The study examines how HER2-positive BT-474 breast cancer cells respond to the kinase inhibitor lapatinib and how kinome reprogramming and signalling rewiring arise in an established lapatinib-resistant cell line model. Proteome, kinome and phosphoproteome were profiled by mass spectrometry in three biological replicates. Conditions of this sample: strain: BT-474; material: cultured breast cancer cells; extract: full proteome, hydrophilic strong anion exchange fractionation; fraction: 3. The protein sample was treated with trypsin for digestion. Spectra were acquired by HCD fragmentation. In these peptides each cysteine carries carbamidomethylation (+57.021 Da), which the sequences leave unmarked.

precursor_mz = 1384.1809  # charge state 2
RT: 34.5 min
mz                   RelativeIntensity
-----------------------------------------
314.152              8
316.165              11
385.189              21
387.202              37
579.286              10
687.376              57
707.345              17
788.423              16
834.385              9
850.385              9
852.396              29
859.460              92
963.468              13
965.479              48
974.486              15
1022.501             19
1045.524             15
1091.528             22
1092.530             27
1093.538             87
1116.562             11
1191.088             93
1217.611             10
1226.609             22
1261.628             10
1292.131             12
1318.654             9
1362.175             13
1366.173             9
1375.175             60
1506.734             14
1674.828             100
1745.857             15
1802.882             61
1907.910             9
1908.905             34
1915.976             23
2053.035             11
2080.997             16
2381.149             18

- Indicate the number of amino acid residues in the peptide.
  30 amino acid residues.

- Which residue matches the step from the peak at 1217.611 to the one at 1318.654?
  The residue matching the gap of 101.043 is threonine (T), residue mass 101.048.

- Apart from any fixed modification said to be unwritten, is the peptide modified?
  Yes. Mods: oxidation on M3.

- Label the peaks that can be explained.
  - y7, 687.38
- y8, 788.42
- y9, 859.46
- y10, 974.49
- y11, 1045.52
- y12, 1116.56
- y13, 1217.61
- y14, 1318.65
- y16, 1506.73
- y18, 1674.83
- y19, 1745.86
- y20, 1802.88
- y21, 1915.98
- y22, 2053.04
- y26, 2381.15
- y26++, 1191.09
- y27++, 1226.61
- p-H2O++, 1375.18
- int. PGSSHL, 579.29

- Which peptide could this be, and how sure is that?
  PAM[Oxidation]APGSSHLGAPASTTTAADATPSGSLAR, probable

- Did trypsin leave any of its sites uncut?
  The peptide contains none.